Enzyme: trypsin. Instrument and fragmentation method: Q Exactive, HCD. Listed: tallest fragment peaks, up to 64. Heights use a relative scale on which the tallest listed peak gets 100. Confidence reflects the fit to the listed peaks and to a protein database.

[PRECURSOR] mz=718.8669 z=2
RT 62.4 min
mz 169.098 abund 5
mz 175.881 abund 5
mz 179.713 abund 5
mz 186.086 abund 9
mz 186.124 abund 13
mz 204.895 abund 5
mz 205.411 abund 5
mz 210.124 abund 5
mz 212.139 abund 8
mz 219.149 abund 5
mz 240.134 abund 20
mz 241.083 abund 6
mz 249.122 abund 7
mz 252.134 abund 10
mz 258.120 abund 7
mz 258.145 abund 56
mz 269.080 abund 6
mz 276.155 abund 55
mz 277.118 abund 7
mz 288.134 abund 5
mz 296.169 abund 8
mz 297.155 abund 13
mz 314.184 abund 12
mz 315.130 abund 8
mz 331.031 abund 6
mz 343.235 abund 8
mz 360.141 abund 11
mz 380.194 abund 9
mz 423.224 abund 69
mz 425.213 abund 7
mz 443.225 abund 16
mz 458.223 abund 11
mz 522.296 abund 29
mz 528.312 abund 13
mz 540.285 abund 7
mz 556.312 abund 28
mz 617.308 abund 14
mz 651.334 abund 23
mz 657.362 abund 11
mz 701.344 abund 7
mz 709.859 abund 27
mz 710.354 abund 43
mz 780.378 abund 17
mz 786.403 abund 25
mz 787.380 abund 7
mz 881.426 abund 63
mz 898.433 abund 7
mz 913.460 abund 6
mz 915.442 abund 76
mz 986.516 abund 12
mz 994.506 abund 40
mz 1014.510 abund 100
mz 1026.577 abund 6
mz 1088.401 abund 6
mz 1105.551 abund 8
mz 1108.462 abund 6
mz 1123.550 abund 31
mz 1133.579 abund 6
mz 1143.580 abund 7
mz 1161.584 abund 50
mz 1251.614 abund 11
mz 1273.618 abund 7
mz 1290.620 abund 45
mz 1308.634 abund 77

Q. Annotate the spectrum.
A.
276.155	y2 +EK
423.224	y3 +F
522.296	y4 +V
651.334	y5 +E
780.378	y6 +E
881.426	y7 +T
994.506	y8 +I
1123.550	y9 +E
1251.614	y10 +Q
1308.634	y11 +G
186.124	b2 +KG
314.184	b3 +Q
443.225	b4 +E
556.312	b5 +I
657.362	b6 +T
786.403	b7 +E
915.442	b8 +E
458.223	b8^2
1014.510	b9 +V
1161.584	b10 +F
1290.620	b11 +E
258.145	y2-18
1105.551	y9-18
617.308	y10-18^2
169.098	b2-17
296.169	b3-18
297.155	b3-17
425.213	b4-18
1143.580	b10-18
528.312	a5
986.516	a9
1133.579	a10
709.859	p-18^2
710.354	p-17^2
186.086	int GQ
249.122	int FE-28
277.118	int FE
315.130	int GQE
360.141	int TEE

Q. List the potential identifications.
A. KGQEITEEVFEK - 99%

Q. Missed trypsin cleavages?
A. Yes, 1; the enzyme did not cut after K1.